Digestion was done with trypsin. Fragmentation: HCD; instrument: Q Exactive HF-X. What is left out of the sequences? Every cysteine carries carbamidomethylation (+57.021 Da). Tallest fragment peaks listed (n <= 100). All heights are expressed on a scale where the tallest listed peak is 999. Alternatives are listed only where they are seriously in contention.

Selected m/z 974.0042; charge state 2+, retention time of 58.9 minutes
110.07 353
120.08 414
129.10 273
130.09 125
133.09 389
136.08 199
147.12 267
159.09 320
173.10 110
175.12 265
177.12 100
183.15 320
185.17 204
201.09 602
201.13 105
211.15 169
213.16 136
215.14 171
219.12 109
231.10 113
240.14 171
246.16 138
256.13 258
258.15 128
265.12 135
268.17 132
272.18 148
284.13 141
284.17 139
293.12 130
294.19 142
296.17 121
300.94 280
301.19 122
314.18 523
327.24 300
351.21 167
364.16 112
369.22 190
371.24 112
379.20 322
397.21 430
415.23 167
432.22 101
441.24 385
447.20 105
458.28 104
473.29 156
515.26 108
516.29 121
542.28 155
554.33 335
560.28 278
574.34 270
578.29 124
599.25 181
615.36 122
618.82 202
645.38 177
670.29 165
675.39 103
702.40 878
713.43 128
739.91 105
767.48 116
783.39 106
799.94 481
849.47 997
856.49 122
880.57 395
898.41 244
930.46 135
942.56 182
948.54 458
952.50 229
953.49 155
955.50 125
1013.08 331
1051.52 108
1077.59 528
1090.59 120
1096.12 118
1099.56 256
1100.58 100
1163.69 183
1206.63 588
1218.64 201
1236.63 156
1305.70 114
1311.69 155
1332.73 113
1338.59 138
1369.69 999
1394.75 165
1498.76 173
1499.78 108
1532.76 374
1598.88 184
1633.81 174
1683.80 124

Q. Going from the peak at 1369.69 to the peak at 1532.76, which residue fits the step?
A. The separation is 163.07, consistent with tyrosine (Y) at residue mass 163.06.

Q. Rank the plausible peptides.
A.
- EALTYYEEVFGATNIAR, 90%

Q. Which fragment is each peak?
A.
ion	m/z
immonium F	120.08
immonium Y	136.08
a2+	173.10
y1+	175.12
b2+	201.09
y2+	246.16
b3-H2O+	296.17
b3+	314.18
b4-H2O+	397.21
b4+	415.23
y4+	473.29
b5-H2O+	560.28
y5+	574.34
b5+	578.29
y6+	645.38
y7+	702.40
y8+	849.47
y9+	948.54
y10+	1077.59
y11+	1206.63
y12+	1369.69
y13+	1532.76
y14+	1633.81
b15-H2O+	1683.80